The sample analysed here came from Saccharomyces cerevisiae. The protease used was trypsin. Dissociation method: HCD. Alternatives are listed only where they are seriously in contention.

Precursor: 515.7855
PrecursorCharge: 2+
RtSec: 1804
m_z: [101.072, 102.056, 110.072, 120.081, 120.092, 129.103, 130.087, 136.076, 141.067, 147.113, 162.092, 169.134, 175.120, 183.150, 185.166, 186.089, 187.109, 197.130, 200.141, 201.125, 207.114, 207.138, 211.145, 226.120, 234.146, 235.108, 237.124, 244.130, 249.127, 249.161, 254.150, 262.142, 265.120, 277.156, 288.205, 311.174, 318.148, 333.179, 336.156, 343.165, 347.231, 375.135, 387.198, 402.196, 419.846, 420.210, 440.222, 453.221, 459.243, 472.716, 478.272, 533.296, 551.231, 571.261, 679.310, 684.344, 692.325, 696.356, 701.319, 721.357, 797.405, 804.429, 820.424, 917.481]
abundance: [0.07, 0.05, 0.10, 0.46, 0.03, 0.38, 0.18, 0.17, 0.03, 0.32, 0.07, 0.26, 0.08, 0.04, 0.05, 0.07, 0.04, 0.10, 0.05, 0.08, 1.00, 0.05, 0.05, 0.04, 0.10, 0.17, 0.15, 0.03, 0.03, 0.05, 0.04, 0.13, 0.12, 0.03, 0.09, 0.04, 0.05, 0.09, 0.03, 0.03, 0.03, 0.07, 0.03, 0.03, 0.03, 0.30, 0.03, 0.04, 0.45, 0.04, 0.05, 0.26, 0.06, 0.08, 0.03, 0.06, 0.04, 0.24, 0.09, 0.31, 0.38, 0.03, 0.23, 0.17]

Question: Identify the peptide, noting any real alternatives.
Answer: IPVNEMISK
Conf.: 0.99

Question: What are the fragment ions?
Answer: 102.056 is imm(E) | 129.103 is y1-H2O | 130.087 is y1-NH3 | 147.113 is y1 | 183.150 is a2 | 211.145 is b2 | 234.146 is y2 | 311.174 is int PVN | 343.165 is int VNE | 347.231 is y3 | 375.135 is int NEM | 459.243 is y8^2 | 478.272 is y4 | 571.261 is int PVNEM | 684.344 is b6 | 721.357 is y6 | 820.424 is y7 | 917.481 is y8
Probable co-eluting peptide: SFTYISADK (2+), giving 235.108 is b2 | 262.142 is y2 | 333.179 is y3 | 336.156 is b3 | 420.210 is y4 | 533.296 is y5 | 696.356 is y6 | 797.405 is y7